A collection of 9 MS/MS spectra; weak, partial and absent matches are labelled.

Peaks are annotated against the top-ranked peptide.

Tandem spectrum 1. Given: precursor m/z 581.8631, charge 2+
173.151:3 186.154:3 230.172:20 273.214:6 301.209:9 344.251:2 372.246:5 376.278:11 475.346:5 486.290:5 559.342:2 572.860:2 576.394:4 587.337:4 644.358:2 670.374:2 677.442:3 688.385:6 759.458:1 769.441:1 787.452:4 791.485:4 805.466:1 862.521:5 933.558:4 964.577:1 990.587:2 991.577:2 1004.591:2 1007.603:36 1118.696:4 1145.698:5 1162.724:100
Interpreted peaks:
376.28 y1 +K(+229.16)
475.35 y2 +V
576.39 y3 +T
677.44 y4 +T
791.49 y5 +N
862.52 y6 +A
301.21 b1 +(+229.16)-A
372.25 b2 +A
486.29 b3 +N
587.34 b4 +T
688.39 b5 +T
787.45 b6 +V
670.37 b5-H2O
769.44 b6-H2O
273.21 a1
344.25 a2
559.34 a4
759.46 a6
572.86 precursor-H2O++
1162.72 precursor
230.17 cleaved tag
Interpretation: (+229.16)-AANTTVK(+229.16)
Match probability: 95%
Could also be: none close

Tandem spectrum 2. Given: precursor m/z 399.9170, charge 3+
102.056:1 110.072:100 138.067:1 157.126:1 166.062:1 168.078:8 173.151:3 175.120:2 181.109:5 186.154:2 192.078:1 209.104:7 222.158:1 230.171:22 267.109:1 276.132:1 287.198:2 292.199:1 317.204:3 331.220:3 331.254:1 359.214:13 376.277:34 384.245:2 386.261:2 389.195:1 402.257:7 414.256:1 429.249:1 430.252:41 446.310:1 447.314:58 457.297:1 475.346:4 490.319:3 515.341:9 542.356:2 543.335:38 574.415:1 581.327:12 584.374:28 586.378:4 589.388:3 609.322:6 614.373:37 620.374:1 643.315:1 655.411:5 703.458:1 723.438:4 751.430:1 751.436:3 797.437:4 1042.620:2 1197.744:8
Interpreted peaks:
376.28 y1 +K(+229.16)
447.31 y2 +A
584.37 y3 +H
655.41 y4 +A
359.21 b1 +(+229.16)-E
430.25 b2 +A
543.34 b3 +I
614.37 b4 +A
751.43 b5 +H
331.22 a1
402.26 a2
515.34 a3
586.38 a4
723.44 a5
1197.74 precursor
181.11 internal AH-CO
209.10 internal AH
102.06 immonium E
110.07 immonium H
230.17 cleaved tag
Interpretation: (+229.16)-EAIAHAK(+229.16)
Match probability: 95%
Could also be: none close

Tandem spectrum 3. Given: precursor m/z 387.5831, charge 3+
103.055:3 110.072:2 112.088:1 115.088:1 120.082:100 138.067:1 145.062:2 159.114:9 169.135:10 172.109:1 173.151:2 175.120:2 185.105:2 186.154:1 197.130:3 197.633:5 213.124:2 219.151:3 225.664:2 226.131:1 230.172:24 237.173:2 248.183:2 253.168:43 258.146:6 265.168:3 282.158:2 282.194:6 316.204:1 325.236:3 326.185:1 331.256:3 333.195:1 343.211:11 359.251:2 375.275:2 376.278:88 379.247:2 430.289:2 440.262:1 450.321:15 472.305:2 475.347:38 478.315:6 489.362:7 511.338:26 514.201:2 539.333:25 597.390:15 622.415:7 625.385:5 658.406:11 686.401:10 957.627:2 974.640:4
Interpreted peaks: -
Interpretation: unidentified

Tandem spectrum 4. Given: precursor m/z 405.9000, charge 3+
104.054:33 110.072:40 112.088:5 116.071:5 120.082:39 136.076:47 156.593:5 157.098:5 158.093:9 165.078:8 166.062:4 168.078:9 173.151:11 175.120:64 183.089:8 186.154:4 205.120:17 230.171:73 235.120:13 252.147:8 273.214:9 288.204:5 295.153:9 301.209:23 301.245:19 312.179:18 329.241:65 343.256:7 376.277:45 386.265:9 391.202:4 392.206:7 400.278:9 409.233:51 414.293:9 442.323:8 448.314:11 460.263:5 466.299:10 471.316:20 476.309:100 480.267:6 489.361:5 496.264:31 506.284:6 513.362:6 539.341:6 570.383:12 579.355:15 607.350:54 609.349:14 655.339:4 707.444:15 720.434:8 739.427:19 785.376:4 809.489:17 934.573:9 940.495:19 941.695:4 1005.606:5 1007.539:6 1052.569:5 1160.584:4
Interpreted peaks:
175.12 y1 +R
312.18 y2 +H
156.59 y2++
409.23 y3 +P
205.12 y3++
496.26 y4 +S
609.35 y5 +L
329.24 b1 +(+229.16)-V
476.31 b2 +F
607.35 b3 +M
720.43 b4 +L
158.09 y1-NH3
295.15 y2-NH3
392.21 y3-NH3
301.25 a1
448.31 a2
579.36 a3
235.12 internal PH
104.05 immonium M
110.07 immonium H
112.09 immonium R-NH3
120.08 immonium F
230.17 cleaved tag
Interpretation: (+229.16)-VFMLSPHR
Match probability: 98%
Could also be: none close

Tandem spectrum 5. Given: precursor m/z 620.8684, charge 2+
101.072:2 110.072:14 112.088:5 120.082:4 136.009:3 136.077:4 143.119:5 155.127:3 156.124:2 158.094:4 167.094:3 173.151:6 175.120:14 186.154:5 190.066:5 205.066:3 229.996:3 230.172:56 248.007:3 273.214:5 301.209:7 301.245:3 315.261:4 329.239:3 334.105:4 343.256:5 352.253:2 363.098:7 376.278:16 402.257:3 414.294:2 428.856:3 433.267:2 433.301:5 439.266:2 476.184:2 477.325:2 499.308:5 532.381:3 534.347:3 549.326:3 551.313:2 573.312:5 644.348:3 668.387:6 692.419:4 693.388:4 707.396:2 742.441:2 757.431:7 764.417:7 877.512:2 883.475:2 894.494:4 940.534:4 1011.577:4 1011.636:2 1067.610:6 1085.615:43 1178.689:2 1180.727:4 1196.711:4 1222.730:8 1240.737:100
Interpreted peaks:
376.28 y1 +K(+229.16)
433.30 y2 +G
534.35 y3 +T
692.42 y5 +TG
940.53 y7 +TF
301.21 b1 +(+229.16)-A
402.26 b2 +T
549.33 b3 +F
707.40 b5 +TG
273.21 a1
1240.74 precursor
120.08 immonium F
230.17 cleaved tag
Interpretation: (+229.16)-ATFTGTGK(+229.16)
Match probability: 80%
Could also be: none close

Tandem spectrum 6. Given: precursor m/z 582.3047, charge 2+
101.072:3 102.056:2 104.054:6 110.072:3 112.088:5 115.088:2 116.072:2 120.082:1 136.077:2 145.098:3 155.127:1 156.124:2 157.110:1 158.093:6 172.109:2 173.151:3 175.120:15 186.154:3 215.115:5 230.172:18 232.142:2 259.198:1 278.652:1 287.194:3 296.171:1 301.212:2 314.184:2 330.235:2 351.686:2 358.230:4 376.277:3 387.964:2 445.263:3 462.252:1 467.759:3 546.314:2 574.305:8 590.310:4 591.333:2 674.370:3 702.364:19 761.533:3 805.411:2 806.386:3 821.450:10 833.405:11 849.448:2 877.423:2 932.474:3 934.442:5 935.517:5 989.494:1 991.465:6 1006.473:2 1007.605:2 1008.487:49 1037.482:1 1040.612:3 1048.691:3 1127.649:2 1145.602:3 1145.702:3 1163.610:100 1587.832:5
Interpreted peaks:
175.12 y1 +R
232.14 y2 +G
462.25 y4 +MV
590.31 y5 +Q
806.39 y7 +SE
877.42 y8 +A
287.19 b1 +(+229.16)-G
358.23 b2 +A
445.26 b3 +S
574.31 b4 +E
702.36 b5 +Q
833.41 b6 +M
932.47 b7 +V
989.49 b8 +G
157.11 y1-H2O
158.09 y1-NH3
215.12 y2-NH3
314.18 y3-NH3
259.20 a1
330.24 a2
546.31 a4
674.37 a5
805.41 a6
1163.61 precursor
101.07 immonium Q
102.06 immonium E
104.05 immonium M
112.09 immonium R-NH3
230.17 cleaved tag
Interpretation: (+229.16)-GASEQMVGR
Match probability: 98%
Could also be: none close

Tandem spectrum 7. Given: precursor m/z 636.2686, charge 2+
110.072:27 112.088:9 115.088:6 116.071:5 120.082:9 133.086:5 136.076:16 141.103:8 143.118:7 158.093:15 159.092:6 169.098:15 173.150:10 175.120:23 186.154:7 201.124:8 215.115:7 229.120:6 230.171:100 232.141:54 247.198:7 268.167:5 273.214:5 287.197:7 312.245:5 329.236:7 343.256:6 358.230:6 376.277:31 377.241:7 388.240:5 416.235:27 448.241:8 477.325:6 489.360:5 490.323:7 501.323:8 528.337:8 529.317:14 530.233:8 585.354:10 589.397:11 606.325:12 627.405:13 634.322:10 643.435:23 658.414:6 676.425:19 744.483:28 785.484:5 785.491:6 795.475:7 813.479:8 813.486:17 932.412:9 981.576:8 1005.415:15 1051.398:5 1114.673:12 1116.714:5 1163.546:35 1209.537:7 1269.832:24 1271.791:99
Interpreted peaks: -
Interpretation: no peptide assigned

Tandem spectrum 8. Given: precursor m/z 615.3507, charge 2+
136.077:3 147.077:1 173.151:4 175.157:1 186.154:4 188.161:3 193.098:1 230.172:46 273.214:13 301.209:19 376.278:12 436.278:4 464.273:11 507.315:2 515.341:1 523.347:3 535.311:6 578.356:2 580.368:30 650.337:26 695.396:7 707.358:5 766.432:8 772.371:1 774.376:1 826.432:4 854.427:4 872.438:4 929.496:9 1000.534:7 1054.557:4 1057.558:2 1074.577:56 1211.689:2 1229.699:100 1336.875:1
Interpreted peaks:
376.28 y1 +K(+229.16)
523.35 y2 +F
580.37 y3 +G
695.40 y4 +D
766.43 y5 +A
929.50 y6 +Y
301.21 b1 +(+229.16)-A
464.27 b2 +Y
535.31 b3 +A
650.34 b4 +D
707.36 b5 +G
854.43 b6 +F
273.21 a1
436.28 a2
507.32 a3
826.43 a6
1229.70 precursor
136.08 immonium Y
230.17 cleaved tag
Interpretation: (+229.16)-AYADGFK(+229.16)
Match probability: 95%
Could also be: none close

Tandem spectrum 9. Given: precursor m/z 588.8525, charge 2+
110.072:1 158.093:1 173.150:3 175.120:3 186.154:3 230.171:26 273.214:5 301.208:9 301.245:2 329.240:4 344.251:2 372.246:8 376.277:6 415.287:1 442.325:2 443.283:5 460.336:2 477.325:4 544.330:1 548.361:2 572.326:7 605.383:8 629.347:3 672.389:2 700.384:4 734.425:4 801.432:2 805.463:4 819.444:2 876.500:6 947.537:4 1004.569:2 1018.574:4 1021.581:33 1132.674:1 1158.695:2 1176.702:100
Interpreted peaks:
376.28 y1 +K(+229.16)
477.33 y2 +T
548.36 y3 +A
605.38 y4 +G
734.43 y5 +E
805.46 y6 +A
876.50 y7 +A
301.21 b1 +(+229.16)-A
372.25 b2 +A
443.28 b3 +A
572.33 b4 +E
629.35 b5 +G
700.38 b6 +A
801.43 b7 +T
273.21 a1
344.25 a2
415.29 a3
544.33 a4
672.39 a6
1176.70 precursor
230.17 cleaved tag
Interpretation: (+229.16)-AAAEGATK(+229.16)
Match probability: 98%
Could also be: none close

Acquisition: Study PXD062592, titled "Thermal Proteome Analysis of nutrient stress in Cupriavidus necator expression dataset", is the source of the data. The sample derives from Cupriavidus necator H16. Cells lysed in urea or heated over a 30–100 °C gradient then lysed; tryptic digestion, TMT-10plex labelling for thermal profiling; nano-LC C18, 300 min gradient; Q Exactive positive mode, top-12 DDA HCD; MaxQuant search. Protease used: trypsin. Instrument | Q Exactive. Processing: isotope clusters collapsed and converted to charge 1; other peaks left as measured.